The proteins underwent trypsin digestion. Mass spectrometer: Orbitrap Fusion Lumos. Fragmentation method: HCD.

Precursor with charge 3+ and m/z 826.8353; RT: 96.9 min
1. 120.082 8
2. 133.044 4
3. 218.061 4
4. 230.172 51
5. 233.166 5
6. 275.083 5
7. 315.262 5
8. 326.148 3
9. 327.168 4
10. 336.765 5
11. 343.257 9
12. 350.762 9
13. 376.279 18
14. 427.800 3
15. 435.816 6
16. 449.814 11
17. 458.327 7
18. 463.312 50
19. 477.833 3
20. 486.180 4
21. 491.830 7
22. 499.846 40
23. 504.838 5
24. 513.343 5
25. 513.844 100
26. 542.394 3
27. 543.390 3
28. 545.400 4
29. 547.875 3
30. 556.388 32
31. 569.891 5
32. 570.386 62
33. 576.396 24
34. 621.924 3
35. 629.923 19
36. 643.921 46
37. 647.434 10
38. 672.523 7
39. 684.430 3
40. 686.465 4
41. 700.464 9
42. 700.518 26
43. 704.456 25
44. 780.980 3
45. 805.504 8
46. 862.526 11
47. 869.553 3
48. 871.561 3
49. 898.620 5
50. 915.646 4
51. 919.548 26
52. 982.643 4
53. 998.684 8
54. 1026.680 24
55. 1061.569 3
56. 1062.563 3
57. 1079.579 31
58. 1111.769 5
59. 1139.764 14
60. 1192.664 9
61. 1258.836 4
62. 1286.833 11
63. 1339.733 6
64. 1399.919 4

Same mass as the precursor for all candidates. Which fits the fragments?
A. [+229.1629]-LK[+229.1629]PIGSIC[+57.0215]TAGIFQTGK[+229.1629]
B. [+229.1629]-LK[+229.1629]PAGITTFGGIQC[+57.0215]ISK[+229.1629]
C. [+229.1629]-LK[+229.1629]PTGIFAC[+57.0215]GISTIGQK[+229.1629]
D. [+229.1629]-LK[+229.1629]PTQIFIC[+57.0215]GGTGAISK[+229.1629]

Which one? D, [+229.1629]-LK[+229.1629]PTQIFIC[+57.0215]GGTGAISK[+229.1629]. Matched b and y ion counts: 4 for A, 9 for B, 10 for C and 24 for D.

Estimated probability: 99%
Assignments:
120.082	imm. F
133.044	imm. C(cam)
218.061	int(C[+57.0215]G)
230.172	intact tag
275.083	int(C[+57.0215]GG)
315.262	a(1)+
327.168	int(PTQ)
343.257	b(1)+
350.762	b(2)++
376.279	y(1)+
449.814	b(4)++
463.312	y(2)+
504.838	b(5)-H2O++
513.844	b(5)++
570.386	b(6)++
576.396	y(3)+
643.921	b(7)++
647.434	y(4)+
672.523	a(2)+
684.430	int(K[+229.1629]PTQ)
700.464	b(8)++
700.518	b(2)+
704.456	y(5)+
805.504	y(6)+
862.526	y(7)+
898.620	b(4)+
919.548	y(8)+
998.684	a(5)+
1026.680	b(5)+
1061.569	y(9)-H2O+
1062.563	y(9)-NH3+
1079.579	y(9)+
1111.769	a(6)+
1139.764	b(6)+
1192.664	y(10)+
1258.836	a(7)+
1286.833	b(7)+
1339.733	y(11)+
1399.919	b(8)+